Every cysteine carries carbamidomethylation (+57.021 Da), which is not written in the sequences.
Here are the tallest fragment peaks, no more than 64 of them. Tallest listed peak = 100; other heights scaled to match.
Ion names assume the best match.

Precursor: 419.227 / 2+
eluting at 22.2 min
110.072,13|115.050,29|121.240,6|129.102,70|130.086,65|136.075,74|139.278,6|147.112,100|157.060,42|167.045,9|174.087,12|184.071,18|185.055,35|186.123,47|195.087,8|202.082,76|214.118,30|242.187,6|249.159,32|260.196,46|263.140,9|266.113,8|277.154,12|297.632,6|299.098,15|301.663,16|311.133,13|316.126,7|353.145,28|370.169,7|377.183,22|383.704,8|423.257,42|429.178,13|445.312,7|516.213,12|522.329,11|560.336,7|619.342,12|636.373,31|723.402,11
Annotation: 147.11 (y1 +K) | 260.20 (y2 +L) | 423.26 (y3 +Y) | 522.33 (y4 +V) | 636.37 (y5 +N) | 723.40 (y6 +S) | 202.08 (b2 +NS) | 316.13 (b3 +N) | 129.10 (y1-H2O) | 130.09 (y1-NH3) | 242.19 (y2-H2O) | 619.34 (y5-NH3) | 184.07 (b2-H2O) | 185.06 (b2-NH3) | 299.10 (b3-NH3) | 174.09 (a2) | 186.12 (NV-CO internal) | 214.12 (NV internal) | 249.16 (YL-CO internal) | 263.14 (VY internal) | 277.15 (YL internal) | 377.18 (NVY internal) | 136.08 (immonium Y)
Putative peptide: NSNVYLK [confident]
Matched intensity: 77% | Bonds covered: 6 of 6 | Protein match: Mdm1 protein (DASC09_006410, A0AAV5QFD9)

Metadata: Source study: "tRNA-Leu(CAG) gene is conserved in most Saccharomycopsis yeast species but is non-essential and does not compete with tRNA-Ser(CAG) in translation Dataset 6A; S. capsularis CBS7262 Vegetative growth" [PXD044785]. Sampled organism(s): Saccharomycopsis capsularis. Peptides were generated by digestion with trypsin. Instrument: Q Exactive (fragmentation by HCD).